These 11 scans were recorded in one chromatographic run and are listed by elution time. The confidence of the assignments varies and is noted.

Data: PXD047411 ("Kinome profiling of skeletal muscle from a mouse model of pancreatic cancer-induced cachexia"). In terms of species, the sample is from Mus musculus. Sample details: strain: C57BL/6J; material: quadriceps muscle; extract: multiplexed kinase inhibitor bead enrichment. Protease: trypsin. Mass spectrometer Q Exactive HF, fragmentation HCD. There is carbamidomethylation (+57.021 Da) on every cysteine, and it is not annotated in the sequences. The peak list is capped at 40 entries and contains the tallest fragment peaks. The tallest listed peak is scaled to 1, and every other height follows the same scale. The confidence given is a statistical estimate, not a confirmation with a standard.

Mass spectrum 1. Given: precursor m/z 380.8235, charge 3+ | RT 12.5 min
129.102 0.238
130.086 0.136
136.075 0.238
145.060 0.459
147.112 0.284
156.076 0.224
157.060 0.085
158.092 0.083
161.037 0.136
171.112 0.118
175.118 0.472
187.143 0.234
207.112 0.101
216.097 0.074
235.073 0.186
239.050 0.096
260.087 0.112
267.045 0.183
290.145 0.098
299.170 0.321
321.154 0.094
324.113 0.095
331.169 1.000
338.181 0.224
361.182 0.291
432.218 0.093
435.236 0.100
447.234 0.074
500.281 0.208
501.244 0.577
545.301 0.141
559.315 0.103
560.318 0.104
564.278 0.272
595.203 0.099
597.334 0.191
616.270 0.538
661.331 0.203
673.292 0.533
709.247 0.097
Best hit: GGNIGDGGGAADR, carrying an aluminium ion in place of three protons (+23.958 Da) at an undetermined site
Certainty: 40%
Annotation:
129.102 0.238 <n/a>
130.086 0.136 <n/a>
136.075 0.238 <n/a>
145.060 0.459 <n/a>
147.112 0.284 <n/a>
156.076 0.224 <n/a>
157.060 0.085 <n/a>
158.092 0.083 <y1-NH3+>
161.037 0.136 <n/a>
171.112 0.118 <n/a>
175.118 0.472 <y1+>
187.143 0.234 <n/a>
207.112 0.101 <n/a>
216.097 0.074 <n/a>
235.073 0.186 <n/a>
239.050 0.096 <n/a>
260.087 0.112 <n/a>
267.045 0.183 <n/a>
290.145 0.098 <y2+>
299.170 0.321 <n/a>
321.154 0.094 <n/a>
324.113 0.095 <n/a>
331.169 1.000 <n/a>
338.181 0.224 <n/a>
361.182 0.291 <y3+>
432.218 0.093 <y4+>
435.236 0.100 <n/a>
447.234 0.074 <n/a>
500.281 0.208 <n/a>
501.244 0.577 <n/a>
545.301 0.141 <n/a>
559.315 0.103 <n/a>
560.318 0.104 <n/a>
564.278 0.272 <n/a>
595.203 0.099 <b7+>
597.334 0.191 <n/a>
616.270 0.538 <n/a>
661.331 0.203 <n/a>
673.292 0.533 <n/a>
709.247 0.097 <b9+>

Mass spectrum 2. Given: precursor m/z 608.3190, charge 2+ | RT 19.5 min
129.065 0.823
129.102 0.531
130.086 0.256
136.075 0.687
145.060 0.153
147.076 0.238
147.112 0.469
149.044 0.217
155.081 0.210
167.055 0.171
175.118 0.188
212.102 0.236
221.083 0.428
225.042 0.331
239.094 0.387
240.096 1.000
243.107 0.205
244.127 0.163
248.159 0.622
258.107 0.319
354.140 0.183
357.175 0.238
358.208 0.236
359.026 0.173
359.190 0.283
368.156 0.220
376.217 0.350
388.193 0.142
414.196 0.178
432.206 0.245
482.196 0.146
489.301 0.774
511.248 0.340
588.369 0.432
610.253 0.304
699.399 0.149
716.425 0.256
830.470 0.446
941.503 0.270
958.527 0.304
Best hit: EQQNQVLQTK
Certainty: 99%
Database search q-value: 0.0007
Annotation:
129.065 0.823 <n/a>
129.102 0.531 <y1-H2O+>
130.086 0.256 <y1-NH3+>
136.075 0.687 <n/a>
145.060 0.153 <n/a>
147.076 0.238 <n/a>
147.112 0.469 <y1+>
149.044 0.217 <n/a>
155.081 0.210 <n/a>
167.055 0.171 <n/a>
175.118 0.188 <n/a>
212.102 0.236 <n/a>
221.083 0.428 <n/a>
225.042 0.331 <n/a>
239.094 0.387 <n/a>
240.096 1.000 <b2-H2O+>
243.107 0.205 <int QN>
244.127 0.163 <n/a>
248.159 0.622 <y2+>
258.107 0.319 <b2+>
354.140 0.183 <n/a>
357.175 0.238 <n/a>
358.208 0.236 <y3-H2O+>
359.026 0.173 <n/a>
359.190 0.283 <y3-NH3+>
368.156 0.220 <b3-H2O+>
376.217 0.350 <y3+>
388.193 0.142 <n/a>
414.196 0.178 <n/a>
432.206 0.245 <n/a>
482.196 0.146 <b4-H2O+>
489.301 0.774 <y4+>
511.248 0.340 <n/a>
588.369 0.432 <y5+>
610.253 0.304 <b5-H2O+>
699.399 0.149 <y6-NH3+>
716.425 0.256 <y6+>
830.470 0.446 <y7+>
941.503 0.270 <y8-NH3+>
958.527 0.304 <y8+>

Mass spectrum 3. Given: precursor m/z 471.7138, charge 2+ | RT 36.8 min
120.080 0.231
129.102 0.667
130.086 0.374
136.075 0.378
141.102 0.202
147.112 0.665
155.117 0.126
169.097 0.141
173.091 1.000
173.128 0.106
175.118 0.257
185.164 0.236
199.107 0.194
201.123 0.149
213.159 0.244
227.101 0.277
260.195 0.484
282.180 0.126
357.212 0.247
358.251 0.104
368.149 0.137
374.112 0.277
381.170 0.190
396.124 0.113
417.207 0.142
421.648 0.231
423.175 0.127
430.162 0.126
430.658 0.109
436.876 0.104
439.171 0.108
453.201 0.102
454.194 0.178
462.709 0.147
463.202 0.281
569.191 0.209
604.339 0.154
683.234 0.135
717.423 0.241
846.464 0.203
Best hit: APNDFNLK with an aluminium ion in place of three protons (+23.958 Da); the site is not settled
Certainty: 90%
Annotation:
120.080 0.231 <immonium F>
129.102 0.667 <y1-H2O+>
130.086 0.374 <y1-NH3+>
136.075 0.378 <n/a>
141.102 0.202 <a2+>
147.112 0.665 <y1+>
155.117 0.126 <n/a>
169.097 0.141 <b2+>
173.091 1.000 <n/a>
173.128 0.106 <n/a>
175.118 0.257 <n/a>
185.164 0.236 <n/a>
199.107 0.194 <n/a>
201.123 0.149 <n/a>
213.159 0.244 <n/a>
227.101 0.277 <n/a>
260.195 0.484 <y2+>
282.180 0.126 <n/a>
357.212 0.247 <y3-NH3+>
358.251 0.104 <n/a>
368.149 0.137 <n/a>
374.112 0.277 <n/a>
381.170 0.190 <n/a>
396.124 0.113 <n/a>
417.207 0.142 <n/a>
421.648 0.231 <n/a>
423.175 0.127 <n/a>
430.162 0.126 <n/a>
430.658 0.109 <n/a>
436.876 0.104 <n/a>
439.171 0.108 <n/a>
453.201 0.102 <n/a>
454.194 0.178 <n/a>
462.709 0.147 <p-H2O++>
463.202 0.281 <p-NH3++>
569.191 0.209 <b5+>
604.339 0.154 <n/a>
683.234 0.135 <b6+>
717.423 0.241 <n/a>
846.464 0.203 <n/a>

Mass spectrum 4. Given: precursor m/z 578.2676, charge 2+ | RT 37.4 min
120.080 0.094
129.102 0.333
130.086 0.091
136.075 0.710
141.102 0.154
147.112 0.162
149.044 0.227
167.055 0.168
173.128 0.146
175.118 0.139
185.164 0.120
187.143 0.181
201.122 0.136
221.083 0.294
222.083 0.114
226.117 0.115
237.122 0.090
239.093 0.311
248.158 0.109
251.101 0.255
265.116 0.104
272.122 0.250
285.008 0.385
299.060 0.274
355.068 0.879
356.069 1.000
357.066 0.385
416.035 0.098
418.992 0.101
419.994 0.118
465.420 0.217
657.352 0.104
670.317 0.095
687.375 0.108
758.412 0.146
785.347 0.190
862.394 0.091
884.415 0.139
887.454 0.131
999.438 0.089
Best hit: no reliable match

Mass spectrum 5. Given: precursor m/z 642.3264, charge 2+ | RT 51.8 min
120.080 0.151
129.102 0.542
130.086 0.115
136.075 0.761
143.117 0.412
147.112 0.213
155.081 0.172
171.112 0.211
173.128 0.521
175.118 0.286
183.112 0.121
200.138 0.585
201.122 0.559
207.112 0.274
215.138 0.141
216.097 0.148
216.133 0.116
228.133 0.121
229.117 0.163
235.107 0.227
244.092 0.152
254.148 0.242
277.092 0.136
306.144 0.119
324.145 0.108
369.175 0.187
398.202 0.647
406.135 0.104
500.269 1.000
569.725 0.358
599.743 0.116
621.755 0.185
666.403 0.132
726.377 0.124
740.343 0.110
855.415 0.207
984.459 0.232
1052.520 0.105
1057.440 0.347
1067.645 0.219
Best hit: SLVEESQLPD[-18.0106]GK
Certainty: 85%
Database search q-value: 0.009
Annotation:
120.080 0.151 <n/a>
129.102 0.542 <y1-H2O+>
130.086 0.115 <y1-NH3+>
136.075 0.761 <n/a>
143.117 0.412 <n/a>
147.112 0.213 <y1+>
155.081 0.172 <n/a>
171.112 0.211 <n/a>
173.128 0.521 <a2+>
175.118 0.286 <n/a>
183.112 0.121 <b2-H2O+>
200.138 0.585 <n/a>
201.122 0.559 <b2+>
207.112 0.274 <n/a>
215.138 0.141 <n/a>
216.097 0.148 <n/a>
216.133 0.116 <n/a>
228.133 0.121 <n/a>
229.117 0.163 <n/a>
235.107 0.227 <n/a>
244.092 0.152 <n/a>
254.148 0.242 <n/a>
277.092 0.136 <n/a>
306.144 0.119 <n/a>
324.145 0.108 <n/a>
369.175 0.187 <n/a>
398.202 0.647 <y4+>
406.135 0.104 <n/a>
500.269 1.000 <n/a>
569.725 0.358 <n/a>
599.743 0.116 <n/a>
621.755 0.185 <n/a>
666.403 0.132 <n/a>
726.377 0.124 <y7+>
740.343 0.110 <n/a>
855.415 0.207 <y8+>
984.459 0.232 <y9+>
1052.520 0.105 <n/a>
1057.440 0.347 <n/a>
1067.645 0.219 <n/a>

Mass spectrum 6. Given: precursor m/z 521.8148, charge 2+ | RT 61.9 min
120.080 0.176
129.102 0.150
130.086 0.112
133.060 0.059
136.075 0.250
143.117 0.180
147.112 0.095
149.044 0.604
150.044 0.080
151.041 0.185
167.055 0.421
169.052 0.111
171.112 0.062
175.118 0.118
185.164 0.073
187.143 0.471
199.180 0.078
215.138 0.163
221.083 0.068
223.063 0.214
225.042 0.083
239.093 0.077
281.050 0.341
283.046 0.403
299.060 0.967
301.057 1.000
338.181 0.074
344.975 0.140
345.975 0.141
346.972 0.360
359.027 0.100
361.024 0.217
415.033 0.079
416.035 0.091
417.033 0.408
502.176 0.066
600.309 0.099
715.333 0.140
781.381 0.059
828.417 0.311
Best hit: no confident match

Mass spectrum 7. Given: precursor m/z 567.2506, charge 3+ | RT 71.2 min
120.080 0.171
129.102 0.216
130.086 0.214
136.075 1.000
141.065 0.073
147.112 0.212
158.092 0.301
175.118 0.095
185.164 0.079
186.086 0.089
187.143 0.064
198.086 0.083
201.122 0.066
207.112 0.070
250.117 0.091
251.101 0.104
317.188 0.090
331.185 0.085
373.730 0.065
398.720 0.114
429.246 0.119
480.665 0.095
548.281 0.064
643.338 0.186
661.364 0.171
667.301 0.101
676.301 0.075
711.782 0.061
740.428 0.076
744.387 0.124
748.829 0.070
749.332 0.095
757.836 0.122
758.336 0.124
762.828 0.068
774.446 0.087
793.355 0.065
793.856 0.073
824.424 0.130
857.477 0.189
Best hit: NAYEESLDHLETLK with a calcium ion in place of two protons (+37.947 Da) (unlocalised)
Certainty: 40%
Annotation:
120.080 0.171 <n/a>
129.102 0.216 <y1-H2O+>
130.086 0.214 <y1-NH3+>
136.075 1.000 <immonium Y>
141.065 0.073 <n/a>
147.112 0.212 <y1+>
158.092 0.301 <a2+>
175.118 0.095 <n/a>
185.164 0.079 <n/a>
186.086 0.089 <b2+>
187.143 0.064 <n/a>
198.086 0.083 <n/a>
201.122 0.066 <int SL>
207.112 0.070 <n/a>
250.117 0.091 <n/a>
251.101 0.104 <n/a>
317.188 0.090 <n/a>
331.185 0.085 <n/a>
373.730 0.065 <n/a>
398.720 0.114 <n/a>
429.246 0.119 <n/a>
480.665 0.095 <n/a>
548.281 0.064 <n/a>
643.338 0.186 <n/a>
661.364 0.171 <n/a>
667.301 0.101 <y11-H2O++>
676.301 0.075 <y11++>
711.782 0.061 <b12-H2O++>
740.428 0.076 <y6+>
744.387 0.124 <n/a>
748.829 0.070 <y12-H2O++>
749.332 0.095 <y12-H2O++ iso1>
757.836 0.122 <y12++>
758.336 0.124 <y12++ iso1>
762.828 0.068 <n/a>
774.446 0.087 <n/a>
793.355 0.065 <y13++>
793.856 0.073 <y13++ iso1>
824.424 0.130 <n/a>
857.477 0.189 <n/a>

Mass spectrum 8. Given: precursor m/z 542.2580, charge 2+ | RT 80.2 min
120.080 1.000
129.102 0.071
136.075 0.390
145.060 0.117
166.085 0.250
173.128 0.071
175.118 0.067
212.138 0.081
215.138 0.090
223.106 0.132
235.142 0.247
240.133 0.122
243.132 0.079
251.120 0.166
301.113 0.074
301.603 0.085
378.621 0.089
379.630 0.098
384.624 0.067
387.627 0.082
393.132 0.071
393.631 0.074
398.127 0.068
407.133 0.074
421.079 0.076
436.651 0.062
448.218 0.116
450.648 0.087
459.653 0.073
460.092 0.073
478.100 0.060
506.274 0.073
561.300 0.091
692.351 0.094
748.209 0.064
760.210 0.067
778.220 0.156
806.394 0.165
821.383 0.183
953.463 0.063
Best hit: YVMELFD[-18.0106]GK
Certainty: 35%
Annotation:
120.080 1.000 <immonium F>
129.102 0.071 <y1-H2O+>
136.075 0.390 <immonium Y>
145.060 0.117 <n/a>
166.085 0.250 <n/a>
173.128 0.071 <n/a>
175.118 0.067 <n/a>
212.138 0.081 <n/a>
215.138 0.090 <n/a>
223.106 0.132 <n/a>
235.142 0.247 <a2+>
240.133 0.122 <n/a>
243.132 0.079 <n/a>
251.120 0.166 <n/a>
301.113 0.074 <n/a>
301.603 0.085 <n/a>
378.621 0.089 <n/a>
379.630 0.098 <n/a>
384.624 0.067 <n/a>
387.627 0.082 <n/a>
393.132 0.071 <n/a>
393.631 0.074 <n/a>
398.127 0.068 <n/a>
407.133 0.074 <n/a>
421.079 0.076 <n/a>
436.651 0.062 <n/a>
448.218 0.116 <y4+>
450.648 0.087 <n/a>
459.653 0.073 <n/a>
460.092 0.073 <n/a>
478.100 0.060 <n/a>
506.274 0.073 <n/a>
561.300 0.091 <y5+>
692.351 0.094 <n/a>
748.209 0.064 <n/a>
760.210 0.067 <n/a>
778.220 0.156 <n/a>
806.394 0.165 <n/a>
821.383 0.183 <y7+>
953.463 0.063 <n/a>

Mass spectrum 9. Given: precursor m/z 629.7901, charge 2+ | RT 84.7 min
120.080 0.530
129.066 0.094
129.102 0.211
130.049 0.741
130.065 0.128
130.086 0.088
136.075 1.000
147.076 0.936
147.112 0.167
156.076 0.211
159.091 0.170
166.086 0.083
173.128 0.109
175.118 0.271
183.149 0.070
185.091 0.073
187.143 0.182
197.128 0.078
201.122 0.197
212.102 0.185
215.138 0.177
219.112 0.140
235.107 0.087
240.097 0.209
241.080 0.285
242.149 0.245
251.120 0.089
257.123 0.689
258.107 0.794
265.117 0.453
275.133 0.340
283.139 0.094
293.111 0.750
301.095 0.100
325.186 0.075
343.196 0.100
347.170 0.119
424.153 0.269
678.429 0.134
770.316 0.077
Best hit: YEMFAQTLQQ
Certainty: 99%
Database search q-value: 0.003
Annotation:
120.080 0.530 <immonium F>
129.066 0.094 <y1-H2O+>
129.102 0.211 <n/a>
130.049 0.741 <y1-NH3+>
130.065 0.128 <n/a>
130.086 0.088 <n/a>
136.075 1.000 <immonium Y>
147.076 0.936 <y1+>
147.112 0.167 <n/a>
156.076 0.211 <n/a>
159.091 0.170 <n/a>
166.086 0.083 <n/a>
173.128 0.109 <n/a>
175.118 0.271 <n/a>
183.149 0.070 <n/a>
185.091 0.073 <n/a>
187.143 0.182 <int TL-CO>
197.128 0.078 <int TL-H2O>
201.122 0.197 <n/a>
212.102 0.185 <n/a>
215.138 0.177 <int TL>
219.112 0.140 <int FA>
235.107 0.087 <n/a>
240.097 0.209 <n/a>
241.080 0.285 <n/a>
242.149 0.245 <int LQ>
251.120 0.089 <n/a>
257.123 0.689 <y2-H2O+>
258.107 0.794 <y2-NH3+>
265.117 0.453 <a2+>
275.133 0.340 <y2+>
283.139 0.094 <n/a>
293.111 0.750 <b2+>
301.095 0.100 <n/a>
325.186 0.075 <int QTL-H2O>
343.196 0.100 <int QTL>
347.170 0.119 <int FAQ>
424.153 0.269 <b3+>
678.429 0.134 <n/a>
770.316 0.077 <b6+>

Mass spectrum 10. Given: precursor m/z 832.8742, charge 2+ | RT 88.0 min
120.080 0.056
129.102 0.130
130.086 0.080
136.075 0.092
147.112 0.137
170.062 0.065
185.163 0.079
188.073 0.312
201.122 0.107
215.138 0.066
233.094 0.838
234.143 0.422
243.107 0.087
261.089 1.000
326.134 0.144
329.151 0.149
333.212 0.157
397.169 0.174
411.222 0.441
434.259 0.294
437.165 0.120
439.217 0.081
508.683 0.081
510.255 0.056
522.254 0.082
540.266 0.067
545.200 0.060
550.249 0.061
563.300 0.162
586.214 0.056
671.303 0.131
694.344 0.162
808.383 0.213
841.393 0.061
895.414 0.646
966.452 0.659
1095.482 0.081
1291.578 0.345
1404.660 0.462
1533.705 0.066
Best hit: MEID[-18.0106]DLASNMETVSK
Certainty: 45%
Also possible: MEIDD[-18.0106]LASNMETVSK, 45%
The peaks do not settle the modification site.
Annotation under the best match:
120.080 0.056 <n/a>
129.102 0.130 <y1-H2O+>
130.086 0.080 <y1-NH3+>
136.075 0.092 <n/a>
147.112 0.137 <y1+>
170.062 0.065 <n/a>
185.163 0.079 <n/a>
188.073 0.312 <n/a>
201.122 0.107 <int TV>
215.138 0.066 <n/a>
233.094 0.838 <a2+>
234.143 0.422 <y2+>
243.107 0.087 <n/a>
261.089 1.000 <b2+>
326.134 0.144 <int ID[-18.0106]D>
329.151 0.149 <n/a>
333.212 0.157 <y3+>
397.169 0.174 <int D[-18.0106]DLA>
411.222 0.441 <n/a>
434.259 0.294 <y4+>
437.165 0.120 <n/a>
439.217 0.081 <int ID[-18.0106]DL>
508.683 0.081 <n/a>
510.255 0.056 <n/a>
522.254 0.082 <n/a>
540.266 0.067 <y10++>
545.200 0.060 <n/a>
550.249 0.061 <n/a>
563.300 0.162 <y5+>
586.214 0.056 <b5+>
671.303 0.131 <n/a>
694.344 0.162 <y6+>
808.383 0.213 <y7+>
841.393 0.061 <n/a>
895.414 0.646 <y8+>
966.452 0.659 <y9+>
1095.482 0.081 <n/a>
1291.578 0.345 <y12+>
1404.660 0.462 <y13+>
1533.705 0.066 <y14+>

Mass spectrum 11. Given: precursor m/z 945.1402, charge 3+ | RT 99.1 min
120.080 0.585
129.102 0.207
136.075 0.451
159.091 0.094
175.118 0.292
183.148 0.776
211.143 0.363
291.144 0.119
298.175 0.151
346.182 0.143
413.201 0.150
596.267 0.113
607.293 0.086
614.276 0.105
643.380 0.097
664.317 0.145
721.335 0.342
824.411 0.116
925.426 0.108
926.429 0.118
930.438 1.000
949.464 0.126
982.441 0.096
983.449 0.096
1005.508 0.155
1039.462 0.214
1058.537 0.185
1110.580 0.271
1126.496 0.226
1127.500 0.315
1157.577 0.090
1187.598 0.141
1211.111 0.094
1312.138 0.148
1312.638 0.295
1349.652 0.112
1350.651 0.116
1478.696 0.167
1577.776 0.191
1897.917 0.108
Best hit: PLSDGGSPILGYVVEYQKPGTAQWDR
Certainty: 90%
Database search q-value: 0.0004
Annotation:
120.080 0.585 <n/a>
129.102 0.207 <n/a>
136.075 0.451 <immonium Y>
159.091 0.094 <immonium W>
175.118 0.292 <y1+>
183.148 0.776 <a2+>
211.143 0.363 <b2+>
291.144 0.119 <n/a>
298.175 0.151 <b3+>
346.182 0.143 <n/a>
413.201 0.150 <b4+>
596.267 0.113 <b7-H2O+>
607.293 0.086 <n/a>
614.276 0.105 <b7+>
643.380 0.097 <int PILGYV>
664.317 0.145 <n/a>
721.335 0.342 <n/a>
824.411 0.116 <b9+>
925.426 0.108 <n/a>
926.429 0.118 <n/a>
930.438 1.000 <y8+>
949.464 0.126 <n/a>
982.441 0.096 <n/a>
983.449 0.096 <n/a>
1005.508 0.155 <y17++>
1039.462 0.214 <n/a>
1058.537 0.185 <y9+>
1110.580 0.271 <y19++>
1126.496 0.226 <n/a>
1127.500 0.315 <n/a>
1157.577 0.090 <b12+>
1187.598 0.141 <n/a>
1211.111 0.094 <y22++>
1312.138 0.148 <y24++>
1312.638 0.295 <y24++ iso1>
1349.652 0.112 <y11+>
1350.651 0.116 <y11+ iso1>
1478.696 0.167 <y12+>
1577.776 0.191 <y13+>
1897.917 0.108 <n/a>